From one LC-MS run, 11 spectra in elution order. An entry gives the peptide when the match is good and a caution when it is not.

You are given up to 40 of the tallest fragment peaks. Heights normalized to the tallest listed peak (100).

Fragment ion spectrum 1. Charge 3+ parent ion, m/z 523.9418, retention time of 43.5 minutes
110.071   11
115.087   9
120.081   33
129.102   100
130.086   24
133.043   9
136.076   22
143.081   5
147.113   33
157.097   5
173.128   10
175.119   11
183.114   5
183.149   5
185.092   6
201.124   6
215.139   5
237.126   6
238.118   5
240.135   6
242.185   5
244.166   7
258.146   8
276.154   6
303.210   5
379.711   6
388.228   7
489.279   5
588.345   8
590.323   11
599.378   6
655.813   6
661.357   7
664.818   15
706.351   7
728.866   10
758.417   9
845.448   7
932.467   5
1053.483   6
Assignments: nothing assigned
Suggested sequence: no peptide assigned

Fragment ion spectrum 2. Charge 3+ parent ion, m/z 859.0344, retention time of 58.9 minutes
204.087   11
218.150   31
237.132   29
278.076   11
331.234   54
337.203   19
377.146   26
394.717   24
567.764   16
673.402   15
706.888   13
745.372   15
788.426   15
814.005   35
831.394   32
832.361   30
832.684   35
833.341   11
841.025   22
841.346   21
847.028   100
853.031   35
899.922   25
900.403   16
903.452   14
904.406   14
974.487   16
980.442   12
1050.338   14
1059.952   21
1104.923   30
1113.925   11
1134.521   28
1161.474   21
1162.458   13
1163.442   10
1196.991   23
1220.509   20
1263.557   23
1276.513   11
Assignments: y2 +AK (218.150) | y7 (904.406) | prec-18(3+) (853.031)
Suggested sequence: TYETTLEK(cam)C(cam)C(cam)AAADPHEC(cam)YAK (0.15); else TYE(cam)TTLEKC(cam)C(cam)AAADPHEC(cam)YAK (0.05); else TYETTLE(cam)KC(cam)C(cam)AAADPHEC(cam)YAK (0.05); else (cam)-TYETTLEKC(cam)C(cam)AAADPHEC(cam)YAK (0.05)
The doubt is over which residue is modified.

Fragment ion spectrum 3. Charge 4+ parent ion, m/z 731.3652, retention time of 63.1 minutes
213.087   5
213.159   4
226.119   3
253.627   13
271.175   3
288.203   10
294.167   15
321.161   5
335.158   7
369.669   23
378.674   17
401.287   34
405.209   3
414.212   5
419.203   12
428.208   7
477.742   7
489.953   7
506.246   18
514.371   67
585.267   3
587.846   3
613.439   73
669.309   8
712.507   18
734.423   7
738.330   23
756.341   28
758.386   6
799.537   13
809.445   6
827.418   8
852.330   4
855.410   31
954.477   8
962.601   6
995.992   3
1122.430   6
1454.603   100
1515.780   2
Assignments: nothing assigned
Suggested sequence: no peptide assigned

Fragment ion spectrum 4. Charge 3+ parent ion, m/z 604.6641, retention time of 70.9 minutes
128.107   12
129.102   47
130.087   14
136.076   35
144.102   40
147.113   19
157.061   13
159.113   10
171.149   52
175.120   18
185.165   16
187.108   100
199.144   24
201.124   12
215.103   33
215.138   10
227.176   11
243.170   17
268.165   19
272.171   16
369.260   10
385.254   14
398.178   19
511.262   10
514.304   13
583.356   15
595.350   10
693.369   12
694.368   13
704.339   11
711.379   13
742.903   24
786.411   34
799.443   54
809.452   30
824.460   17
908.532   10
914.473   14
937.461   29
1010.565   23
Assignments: y1 +R (175.120) | y2 +P (272.171) | y3 +L (385.254) | y4 +E (514.304) | y7 +GSQ (786.411) | y8 +Q (914.473) | y11(2+) +RW(ox)L (693.369) | y12(2+) +V (742.903) | y13(2+) +L (799.443) | b2 +DV (215.103) | b5 +LVR (583.356) | y6-18 (711.379) | a2 (187.108) | int(LVR) (369.260)
Suggested sequence: DVLVRW(ox)LQGSQELPR (0.75)

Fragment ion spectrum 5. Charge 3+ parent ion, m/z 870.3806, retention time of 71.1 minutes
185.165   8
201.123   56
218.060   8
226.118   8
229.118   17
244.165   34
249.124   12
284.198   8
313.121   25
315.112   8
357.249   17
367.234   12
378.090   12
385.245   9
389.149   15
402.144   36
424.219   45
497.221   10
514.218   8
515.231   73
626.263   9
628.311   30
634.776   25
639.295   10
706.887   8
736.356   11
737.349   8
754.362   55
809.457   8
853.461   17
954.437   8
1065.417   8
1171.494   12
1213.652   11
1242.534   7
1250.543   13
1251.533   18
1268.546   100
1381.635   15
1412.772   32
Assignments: y6 (754.362) | y8 +AE (954.437) | y10 +GC(cam) (1171.494) | y11 +P (1268.546) | y11(2+) (634.776) | y12 +L (1381.635) | b2 +DL (229.118) | b3 +C(cam) (389.149) | y11-18 (1250.543) | y11-17(2+) (626.263) | a2 (201.123) | int(C(cam)G) (218.060) | int(PGC(cam)) (315.112) | int(VLPG) (367.234) | int(C(cam)GC(cam)) (378.090)
Suggested sequence: DLC(cam)GC(cam)YSVSSVLPGC(cam)AEPW(ox)NHGK (0.25); else DLC(cam)GC(cam)YSVSSVLPGC(cam)AEPWNH(ox)GK (0.10)
The doubt is over which residue is modified.

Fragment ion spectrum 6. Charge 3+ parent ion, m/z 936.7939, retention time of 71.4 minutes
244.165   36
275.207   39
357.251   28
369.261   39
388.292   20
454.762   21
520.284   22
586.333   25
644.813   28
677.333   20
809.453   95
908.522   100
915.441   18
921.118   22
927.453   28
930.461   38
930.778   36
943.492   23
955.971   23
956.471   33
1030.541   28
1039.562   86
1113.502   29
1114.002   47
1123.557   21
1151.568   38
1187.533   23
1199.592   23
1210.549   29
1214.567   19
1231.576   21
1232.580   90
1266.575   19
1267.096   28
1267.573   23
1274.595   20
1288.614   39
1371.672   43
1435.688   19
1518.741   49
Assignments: y2 +KK (275.207) | y3 +L (388.292) | b3 +LVR (369.261) | b7 (809.453) | b8 +V (908.522) | b8(2+) (454.762) | b9 +M (1039.562) | b9(2+) (520.284) | b10 +C(cam) (1199.592) | b12 +TA (1371.672) | b13 +F (1518.741) | b12-18(2+) (677.333)
Suggested sequence: LVRPEVDVMC(cam)TAFH(ox)DNE(me)ETFLKK (0.30)

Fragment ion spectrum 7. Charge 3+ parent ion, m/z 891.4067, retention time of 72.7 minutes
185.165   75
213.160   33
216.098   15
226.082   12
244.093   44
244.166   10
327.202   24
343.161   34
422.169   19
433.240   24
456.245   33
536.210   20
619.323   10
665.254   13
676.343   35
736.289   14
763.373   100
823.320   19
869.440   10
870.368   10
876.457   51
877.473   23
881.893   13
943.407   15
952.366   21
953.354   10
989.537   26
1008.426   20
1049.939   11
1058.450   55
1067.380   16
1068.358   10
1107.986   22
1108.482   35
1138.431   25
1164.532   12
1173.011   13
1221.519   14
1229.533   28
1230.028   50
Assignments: y7 (870.368) | b2 +NE (244.093) | b5 +FDK(me3) (676.343) | b2-18 (226.082) | a2 (216.098)
Suggested sequence: NEFDK(me3)LVC(cam)NC(cam)KHNTYGVDC(cam)EK (0.20); else NEFDKLVC(cam)NC(cam)K(me3)HNTYGVDC(cam)EK (0.15)
The doubt is over which residue is modified.

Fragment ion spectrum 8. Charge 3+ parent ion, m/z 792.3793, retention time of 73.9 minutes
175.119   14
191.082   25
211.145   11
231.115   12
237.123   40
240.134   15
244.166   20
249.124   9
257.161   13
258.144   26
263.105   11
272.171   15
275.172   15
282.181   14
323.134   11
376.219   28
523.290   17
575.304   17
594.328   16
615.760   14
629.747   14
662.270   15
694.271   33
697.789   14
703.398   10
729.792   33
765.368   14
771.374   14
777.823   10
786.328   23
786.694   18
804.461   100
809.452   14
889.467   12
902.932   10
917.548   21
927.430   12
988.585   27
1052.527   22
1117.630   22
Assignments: y2 +QK (275.172) | y3 +T (376.219) | y4 +F (523.290) | y5 +A (594.328) | y7 +PL (804.461) | y8 +L (917.548) | y9 +A (988.585) | y10 +E (1117.630) | y16(2+) (902.932) | b3 +KGD(na) (323.134) | b11(2+) (629.747) | b12(2+) +E (694.271) | b13(2+) +A (729.792) | b14(2+) +L (786.328) | y2-18 (257.161) | y2-17 (258.144) | b14-17(2+) (777.823) | prec-17(3+) (786.694) | int(LP) (211.145) | int(TF-18) (231.115) | int(TF) (249.124) | int(ALP) (282.181)
Suggested sequence: KGDTFSC(cam)M(ox)VGHEALPLAFTQK with a sodium ion in place of a proton (+21.982 Da); the site is not settled (0.85)

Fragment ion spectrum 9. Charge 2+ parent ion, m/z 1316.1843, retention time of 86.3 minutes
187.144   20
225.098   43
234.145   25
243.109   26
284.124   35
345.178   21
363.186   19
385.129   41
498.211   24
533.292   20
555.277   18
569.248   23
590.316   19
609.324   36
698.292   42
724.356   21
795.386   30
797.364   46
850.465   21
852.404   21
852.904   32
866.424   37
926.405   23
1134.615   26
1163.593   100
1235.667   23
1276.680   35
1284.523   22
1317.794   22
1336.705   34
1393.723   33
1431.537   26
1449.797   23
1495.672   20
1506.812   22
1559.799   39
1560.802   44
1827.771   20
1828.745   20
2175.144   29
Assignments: y5 (533.292) | y11 (1134.615) | y12 +T (1235.667) | y13 +T (1336.705) | y14 +L (1449.797) | y20 (2175.144) | y12-18(2+) (609.324) | a2 (187.144)
Suggested sequence: TLNQPD(cam)SQLQLTTGNGLFLSEGLK (0.20); else TLNQPDSQLQLTTGNGLFLSE(cam)GLK (0.05); else (cam)-TLNQPDSQLQLTTGNGLFLSEGLK (0.05)
The doubt is over which residue is modified.

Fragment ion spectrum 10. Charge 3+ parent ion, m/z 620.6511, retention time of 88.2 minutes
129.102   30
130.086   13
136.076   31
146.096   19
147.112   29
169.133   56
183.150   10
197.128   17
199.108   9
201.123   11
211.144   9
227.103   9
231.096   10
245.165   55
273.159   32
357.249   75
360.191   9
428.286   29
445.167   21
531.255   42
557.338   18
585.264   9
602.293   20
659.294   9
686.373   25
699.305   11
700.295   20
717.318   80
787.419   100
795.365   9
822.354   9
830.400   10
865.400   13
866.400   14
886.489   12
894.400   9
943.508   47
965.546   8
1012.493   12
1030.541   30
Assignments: y1 +K (147.112) | y3 +PL (357.249) | y4 +A (428.286) | y6 +EE (686.373) | y7 +T (787.419) | y8 +V (886.489) | y9 +G (943.508) | y10 +S (1030.541) | b2 +(+26)-VF (273.159) | b3 +S (360.191) | b5 +NG (531.255) | b6 +A (602.293) | b7 +D (717.318) | b8 +L (830.400) | y1-18 (129.102) | y1-17 (130.086) | b6-17 (585.264) | b7-18 (699.305) | b7-17 (700.295) | a2 (245.165) | int(PL-28) (183.150) | int(LS) (201.123) | int(PL) (211.144) | int(TE) (231.096)
Suggested sequence: (+26)-VFSNGADLSGVTEEAPLK (0.85)
Precursor error: +0.1 ppm

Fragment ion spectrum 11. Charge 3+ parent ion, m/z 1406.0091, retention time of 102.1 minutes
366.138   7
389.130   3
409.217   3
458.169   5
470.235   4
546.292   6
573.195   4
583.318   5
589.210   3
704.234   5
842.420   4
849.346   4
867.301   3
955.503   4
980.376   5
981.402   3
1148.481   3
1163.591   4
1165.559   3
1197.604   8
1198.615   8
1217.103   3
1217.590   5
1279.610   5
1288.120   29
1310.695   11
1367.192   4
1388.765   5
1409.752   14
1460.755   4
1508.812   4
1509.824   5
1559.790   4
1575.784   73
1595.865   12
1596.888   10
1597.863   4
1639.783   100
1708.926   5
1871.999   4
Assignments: nothing assigned
Suggested sequence: TPAVDEISDSTSTPATTRVTTNPSDSGKC(cam)PN(deam)VLNDPVNVR picked at isotope +2 (0.10); else TPAVDEISDSTSTPATTRVTTNPSDSGKC(cam)PNVLN(deam)DPVNVR picked at isotope +2 (0.10); else TPAVDEISDSTSTPATTRVTTNPSDSGKC(cam)PNVLNDPVN(deam)VR picked at isotope +2 (0.05); else ASAGGEDC(cam)ESPAPEADRPHQRPFLIGVSGGTASGKSTVC(cam)EK picked at isotope +3 (0.05)

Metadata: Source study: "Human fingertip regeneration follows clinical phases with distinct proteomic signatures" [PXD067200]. The sample was taken from Homo sapiens. Sample details: material: wound fluid; clinical group: fingertip amputation wound; treatment: silicone finger cap. Protein digestion was performed with trypsin. The measurements were made on Q Exactive HF.